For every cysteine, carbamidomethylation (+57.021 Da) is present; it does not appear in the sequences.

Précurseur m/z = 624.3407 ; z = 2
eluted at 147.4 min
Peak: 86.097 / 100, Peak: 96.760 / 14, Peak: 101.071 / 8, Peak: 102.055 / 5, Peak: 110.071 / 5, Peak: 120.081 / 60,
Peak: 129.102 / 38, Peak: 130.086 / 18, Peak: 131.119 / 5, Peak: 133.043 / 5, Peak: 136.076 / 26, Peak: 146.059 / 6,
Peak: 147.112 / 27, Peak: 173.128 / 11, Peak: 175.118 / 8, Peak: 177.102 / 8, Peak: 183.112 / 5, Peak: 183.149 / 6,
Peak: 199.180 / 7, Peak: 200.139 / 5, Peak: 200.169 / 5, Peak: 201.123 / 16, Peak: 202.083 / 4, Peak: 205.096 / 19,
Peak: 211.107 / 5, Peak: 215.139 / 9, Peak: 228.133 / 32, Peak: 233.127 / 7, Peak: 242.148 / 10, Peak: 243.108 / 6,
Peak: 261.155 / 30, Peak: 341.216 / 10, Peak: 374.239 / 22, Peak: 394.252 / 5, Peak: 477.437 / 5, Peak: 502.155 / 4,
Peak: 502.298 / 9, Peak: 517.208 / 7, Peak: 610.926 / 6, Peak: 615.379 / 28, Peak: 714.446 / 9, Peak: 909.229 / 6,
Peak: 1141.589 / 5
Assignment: FGSNQVLQLNK
Posterior probability: 0.99
Molecular formula: C55H90N16O17
Theoretical neutral mass: 1246.6670 Da
Error: -0.1 ppm
Matched intensity: 72%
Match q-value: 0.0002
Source protein: Enoyl reductase (ER) domain-containing protein (TRIADDRAFT_25705, B3RYP2)
Protein positions: 9-19
Precursor neutral mass: 1246.667 Da
Annotation:
Peak: 86.097 / 100 L/I immonium, Peak: 96.760 / 14 n/a, Peak: 101.071 / 8 Q immonium, Peak: 102.055 / 5 n/a, Peak: 110.071 / 5 n/a, Peak: 120.081 / 60 F immonium,
Peak: 129.102 / 38 y1-H2O, Peak: 130.086 / 18 y1-NH3, Peak: 131.119 / 5 n/a, Peak: 133.043 / 5 n/a, Peak: 136.076 / 26 n/a, Peak: 146.059 / 6 n/a,
Peak: 147.112 / 27 y1, Peak: 173.128 / 11 n/a, Peak: 175.118 / 8 n/a, Peak: 177.102 / 8 a2, Peak: 183.112 / 5 n/a, Peak: 183.149 / 6 n/a,
Peak: 199.180 / 7 n/a, Peak: 200.139 / 5 QV-CO internal, Peak: 200.169 / 5 n/a, Peak: 201.123 / 16 n/a, Peak: 202.083 / 4 SN internal, Peak: 205.096 / 19 b2,
Peak: 211.107 / 5 n/a, Peak: 215.139 / 9 n/a, Peak: 228.133 / 32 QV internal, Peak: 233.127 / 7 n/a, Peak: 242.148 / 10 LQ internal, Peak: 243.108 / 6 NQ internal,
Peak: 261.155 / 30 y2, Peak: 341.216 / 10 QVL internal, Peak: 374.239 / 22 y3, Peak: 394.252 / 5 n/a, Peak: 477.437 / 5 n/a, Peak: 502.155 / 4 n/a,
Peak: 502.298 / 9 y4, Peak: 517.208 / 7 b5-NH3, Peak: 610.926 / 6 n/a, Peak: 615.379 / 28 y5, Peak: 714.446 / 9 y6, Peak: 909.229 / 6 n/a,
Peak: 1141.589 / 5 n/a

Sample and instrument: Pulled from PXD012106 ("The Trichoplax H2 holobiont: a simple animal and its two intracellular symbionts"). The sample was prepared from Trichoplax sp. H2. Conditions of this sample: material: whole animals. The protein sample was treated with trypsin for digestion. MS instrument: Q Exactive | fragmentation: HCD.